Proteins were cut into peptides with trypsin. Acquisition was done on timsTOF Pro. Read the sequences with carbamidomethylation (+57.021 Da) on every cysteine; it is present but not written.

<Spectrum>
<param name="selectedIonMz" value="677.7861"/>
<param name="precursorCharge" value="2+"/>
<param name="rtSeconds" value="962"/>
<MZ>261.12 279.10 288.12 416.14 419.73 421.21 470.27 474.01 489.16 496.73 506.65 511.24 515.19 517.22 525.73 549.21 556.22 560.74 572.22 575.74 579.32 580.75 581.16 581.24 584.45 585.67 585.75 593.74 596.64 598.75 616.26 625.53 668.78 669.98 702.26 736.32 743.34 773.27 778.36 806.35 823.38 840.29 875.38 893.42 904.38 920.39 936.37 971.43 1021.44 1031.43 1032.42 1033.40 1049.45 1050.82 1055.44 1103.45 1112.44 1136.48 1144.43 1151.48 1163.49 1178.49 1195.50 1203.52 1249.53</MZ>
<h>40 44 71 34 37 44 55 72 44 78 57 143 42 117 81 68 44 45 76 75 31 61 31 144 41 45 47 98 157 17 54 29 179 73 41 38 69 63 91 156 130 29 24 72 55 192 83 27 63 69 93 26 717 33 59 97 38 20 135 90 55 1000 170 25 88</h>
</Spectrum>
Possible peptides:
1. LERYDENEEAS (confidence 98%)
Mods: none
Chemical formula: C55H83N15O25
Mass error: -8.0 ppm
Share of listed intensity explained: 45%
Backbone bonds with an ion: 5 of 10
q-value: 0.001
Precursor neutral mass: 1353.558 Da
Order taken from the database: L1-E2, R3-E6, N7-E8
Assigned peaks:
  549.21 y5
  1112.44 y9
  806.35 b6
  1049.45 b8 +NE
  1178.49 b9 +E
  1249.53 b10 +A
  288.12 y3-18
  1031.43 b8-18
  1032.42 b8-17
  580.75 b9-18^2+
  581.24 b9-17^2+
  616.26 b10-18^2+
  668.78 prec-18^2+
  279.10 int. YD